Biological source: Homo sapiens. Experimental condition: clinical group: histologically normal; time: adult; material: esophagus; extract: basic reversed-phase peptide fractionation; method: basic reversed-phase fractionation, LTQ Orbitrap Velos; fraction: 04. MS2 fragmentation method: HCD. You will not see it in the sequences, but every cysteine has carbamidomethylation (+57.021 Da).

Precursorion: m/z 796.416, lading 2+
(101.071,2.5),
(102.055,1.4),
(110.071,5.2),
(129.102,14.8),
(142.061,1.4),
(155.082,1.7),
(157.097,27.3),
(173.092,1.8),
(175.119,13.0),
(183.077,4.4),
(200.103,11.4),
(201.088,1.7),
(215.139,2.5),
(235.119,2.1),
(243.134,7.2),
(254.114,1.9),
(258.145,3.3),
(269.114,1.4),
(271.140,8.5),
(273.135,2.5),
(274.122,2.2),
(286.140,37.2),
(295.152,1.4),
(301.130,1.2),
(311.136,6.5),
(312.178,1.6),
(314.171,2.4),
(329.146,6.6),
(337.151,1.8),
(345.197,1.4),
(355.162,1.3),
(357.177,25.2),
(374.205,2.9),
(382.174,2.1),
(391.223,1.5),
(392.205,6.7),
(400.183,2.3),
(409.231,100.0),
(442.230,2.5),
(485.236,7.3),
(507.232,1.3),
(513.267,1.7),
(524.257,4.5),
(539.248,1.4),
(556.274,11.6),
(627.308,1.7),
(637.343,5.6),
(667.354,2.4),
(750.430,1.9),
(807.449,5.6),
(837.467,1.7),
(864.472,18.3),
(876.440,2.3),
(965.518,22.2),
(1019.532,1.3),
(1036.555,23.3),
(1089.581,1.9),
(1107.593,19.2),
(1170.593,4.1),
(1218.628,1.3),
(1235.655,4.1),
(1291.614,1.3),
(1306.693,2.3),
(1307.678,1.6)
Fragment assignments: y3 = 409.231, b2 = 286.140, b1 = 157.097, b3 = 357.177, y10 = 1036.555, y9 = 965.518, y11 = 1107.593, y8 = 864.472, a1 = 129.102, y1 = 175.119, b5 = 556.274, internal AQ = 200.103, internal AQA = 271.140, b4 = 485.236, y3-NH3 = 392.205, internal EAQ = 329.146, internal EAQ-H2O = 311.136, y5 = 637.343, y7 = 807.449, H immonium = 110.071, y4 = 524.257, internal EA-H2O = 183.077, y12 = 1235.655, a2 = 258.145, Q immonium = 101.071, y13 = 1306.693, internal EAQA = 400.183, internal PH = 235.119, y6 = 750.430, y11-H2O = 1089.581, internal AT = 173.092, internal EA = 201.088, internal AT-H2O = 155.082, b6 = 627.308, y2 = 312.178, y3-H2O = 391.223, b5-NH3 = 539.248, E immonium = 102.055, y2-NH3 = 295.152, y4-NH3 = 507.232, y10-NH3 = 1019.532, y12-NH3 = 1218.628
Suggested sequence: [Carbamyl]-LEAQAATGGIIDPHR (0.99)
Modifications: carbamylation on the N-terminus | Elemental formula: C67H110N22O23 | Backbone bonds with an ion: 14 of 14 | Species: Homo sapiens | Measured neutral mass: 1590.817 Da | Residues whose order the peaks leave open: none